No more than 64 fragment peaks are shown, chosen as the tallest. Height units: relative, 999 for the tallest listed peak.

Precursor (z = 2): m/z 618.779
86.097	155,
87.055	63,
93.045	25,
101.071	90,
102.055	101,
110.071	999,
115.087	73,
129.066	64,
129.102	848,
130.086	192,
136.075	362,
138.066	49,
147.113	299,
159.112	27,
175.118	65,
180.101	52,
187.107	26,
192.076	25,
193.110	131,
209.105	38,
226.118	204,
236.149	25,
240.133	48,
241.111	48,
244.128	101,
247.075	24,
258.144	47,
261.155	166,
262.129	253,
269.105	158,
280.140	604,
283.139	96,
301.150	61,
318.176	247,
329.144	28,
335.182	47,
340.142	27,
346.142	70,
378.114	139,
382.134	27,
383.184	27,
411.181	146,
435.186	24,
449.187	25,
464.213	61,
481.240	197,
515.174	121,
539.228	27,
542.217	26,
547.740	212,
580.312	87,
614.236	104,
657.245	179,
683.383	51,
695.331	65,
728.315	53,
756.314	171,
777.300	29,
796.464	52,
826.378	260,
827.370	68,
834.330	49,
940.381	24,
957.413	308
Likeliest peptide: AAHMMDVYGNK
Confidence in the match: firm
Competing matches: none close
Elemental formula: C52H81N15O16S2
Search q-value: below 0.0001
Protein's organism: Mytilus edulis
Observed mass: 1235.543 Da
Fragment annotation:
imm. N	87.055
imm. H	110.071
a2+	115.087
y1-H2O+	129.102
y1-NH3+	130.086
imm. Y	136.075
y1+	147.113
AH internal	209.105
HM-CO internal	241.111
y2-NH3+	244.128
MD internal	247.075
y2+	261.155
b3-H2O+	262.129
HM internal	269.105
b3+	280.140
y3-NH3+	301.150
y3+	318.176
AHM internal	340.142
MDV internal	346.142
MMD internal	378.114
a4+	383.184
b4+	411.181
DVYG internal	435.186
y4-NH3+	464.213
y4+	481.240
HMMD internal	515.174
y9-NH3++	539.228
b5+	542.217
y9++	547.740
y5+	580.312
b6+	657.245
y6+	695.331
a7+	728.315
b7+	756.314
y7+	826.378
y8-NH3+	940.381
y8+	957.413

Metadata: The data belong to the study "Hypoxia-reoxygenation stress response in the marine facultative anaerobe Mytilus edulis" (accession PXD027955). Organism(s): Mytilus edulis. Sample details: material: digestive gland mitochondria; extract: phosphoprotein enrichment; treatment: hypoxia-reoxygenation (10 min anoxia, 15 min reoxygenation). The enzyme used for digestion was trypsin. For these measurements the instrument was Q Exactive.